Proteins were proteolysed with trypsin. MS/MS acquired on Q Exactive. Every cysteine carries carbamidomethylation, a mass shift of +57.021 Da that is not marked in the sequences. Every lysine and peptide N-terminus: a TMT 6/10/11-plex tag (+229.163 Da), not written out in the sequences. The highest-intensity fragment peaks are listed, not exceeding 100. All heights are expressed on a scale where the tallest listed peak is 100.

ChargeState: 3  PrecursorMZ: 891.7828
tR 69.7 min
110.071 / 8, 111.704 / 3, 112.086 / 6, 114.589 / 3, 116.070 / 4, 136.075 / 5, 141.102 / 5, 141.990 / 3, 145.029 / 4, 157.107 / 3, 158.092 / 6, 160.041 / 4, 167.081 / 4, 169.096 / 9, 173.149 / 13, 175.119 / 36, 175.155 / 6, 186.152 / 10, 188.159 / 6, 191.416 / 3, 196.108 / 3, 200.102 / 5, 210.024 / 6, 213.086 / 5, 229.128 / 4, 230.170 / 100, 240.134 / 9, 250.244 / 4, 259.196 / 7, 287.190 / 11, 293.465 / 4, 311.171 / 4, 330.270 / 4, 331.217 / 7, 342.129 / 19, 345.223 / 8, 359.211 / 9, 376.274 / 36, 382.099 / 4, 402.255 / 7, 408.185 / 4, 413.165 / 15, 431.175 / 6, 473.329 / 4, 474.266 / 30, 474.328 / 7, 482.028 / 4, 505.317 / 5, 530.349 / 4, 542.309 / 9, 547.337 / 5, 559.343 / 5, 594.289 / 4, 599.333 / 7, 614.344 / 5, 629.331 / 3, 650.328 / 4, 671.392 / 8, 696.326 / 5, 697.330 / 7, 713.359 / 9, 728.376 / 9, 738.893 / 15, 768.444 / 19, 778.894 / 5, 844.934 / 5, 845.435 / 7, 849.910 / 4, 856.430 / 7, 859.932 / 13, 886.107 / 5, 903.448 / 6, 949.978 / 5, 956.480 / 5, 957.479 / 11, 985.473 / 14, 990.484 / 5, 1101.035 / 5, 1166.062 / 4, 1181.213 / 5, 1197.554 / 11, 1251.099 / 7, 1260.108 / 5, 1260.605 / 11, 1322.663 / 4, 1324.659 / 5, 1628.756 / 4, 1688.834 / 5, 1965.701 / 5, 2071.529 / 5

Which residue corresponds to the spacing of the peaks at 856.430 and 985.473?
The separation is 129.043, consistent with glutamate (E) at residue mass 129.043.

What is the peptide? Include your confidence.
1. GPSAGEQEPDKESGASVDEVAR | 99%

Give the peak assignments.
112.09: immonium R-NH3, 157.11: y1-H2O, 158.09: y1-NH3, 175.12: y1, 229.13: y2-NH3, 230.17: intact tag, 259.20: a1, 287.19: b1, 342.13: internal EPD, 345.22: y3, 431.18: internal SVDE, 474.27: y4, 542.31: b4, 599.33: b5, 728.38: b6, 738.89: y12++, 844.93: y14++, 845.44: y14++ iso1, 856.43: b7, 886.11: precursor-NH3+++, 903.45: y9, 949.98: b15++, 957.48: a8, 985.47: b8, 990.48: y10, 1197.55: b10

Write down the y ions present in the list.
y1, y3, y4, y9, y10, y12 and y14.

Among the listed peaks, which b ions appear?
b1, b4, b5, b6, b7, b8, b10 and b15.

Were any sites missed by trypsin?
1, namely after K11.

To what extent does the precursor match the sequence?
We calculate m/z 891.7838, so the error is -1.1 ppm.